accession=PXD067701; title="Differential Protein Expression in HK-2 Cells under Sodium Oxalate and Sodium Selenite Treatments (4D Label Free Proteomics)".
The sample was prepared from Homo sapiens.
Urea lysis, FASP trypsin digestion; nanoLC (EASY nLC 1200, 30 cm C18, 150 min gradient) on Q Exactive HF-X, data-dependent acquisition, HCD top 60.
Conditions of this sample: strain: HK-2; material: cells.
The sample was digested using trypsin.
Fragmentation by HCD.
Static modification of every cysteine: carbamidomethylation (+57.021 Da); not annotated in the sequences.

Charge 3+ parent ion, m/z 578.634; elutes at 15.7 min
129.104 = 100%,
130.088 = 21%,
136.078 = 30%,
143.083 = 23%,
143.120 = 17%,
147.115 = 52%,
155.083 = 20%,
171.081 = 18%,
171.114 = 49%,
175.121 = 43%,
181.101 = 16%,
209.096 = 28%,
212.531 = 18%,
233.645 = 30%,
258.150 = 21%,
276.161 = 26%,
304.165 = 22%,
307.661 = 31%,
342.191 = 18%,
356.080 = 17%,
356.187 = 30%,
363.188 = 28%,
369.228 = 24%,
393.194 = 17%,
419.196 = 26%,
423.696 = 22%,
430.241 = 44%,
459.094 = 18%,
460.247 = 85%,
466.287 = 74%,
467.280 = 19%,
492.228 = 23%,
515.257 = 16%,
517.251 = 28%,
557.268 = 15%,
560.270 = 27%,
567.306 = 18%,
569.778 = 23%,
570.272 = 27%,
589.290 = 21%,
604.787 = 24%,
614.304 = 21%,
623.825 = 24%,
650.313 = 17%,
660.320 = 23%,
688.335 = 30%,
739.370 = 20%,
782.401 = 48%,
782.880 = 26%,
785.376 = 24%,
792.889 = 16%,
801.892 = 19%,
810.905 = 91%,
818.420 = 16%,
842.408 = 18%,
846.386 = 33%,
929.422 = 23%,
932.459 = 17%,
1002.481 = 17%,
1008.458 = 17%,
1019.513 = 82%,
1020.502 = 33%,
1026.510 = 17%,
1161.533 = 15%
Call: IGSTENISNTKEPSEK - near certain
Formula: C71H120N20O30
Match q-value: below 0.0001
Organism: Homo sapiens
Measured neutral mass: 1732.880 Da
Order not fixed by the main ion series: N6-I7, T10-K11
Peaks accounted for: 129.104 (y1-H2O) | 130.088 (y1-NH3) | 143.120 (a2) | 147.115 (y1) | 171.114 (b2) | 258.150 (b3) | 276.161 (y2) | 363.188 (y3) | 460.247 (y4) | 589.290 (y5) | 623.825 (y11++) | 688.335 (y12++) | 782.401 (y14++) | 785.376 (b8-NH3) | 801.892 (y15-H2O++) | 810.905 (y15++) | 818.420 (y7) | 932.459 (y8) | 1002.481 (y9-NH3) | 1019.513 (y9)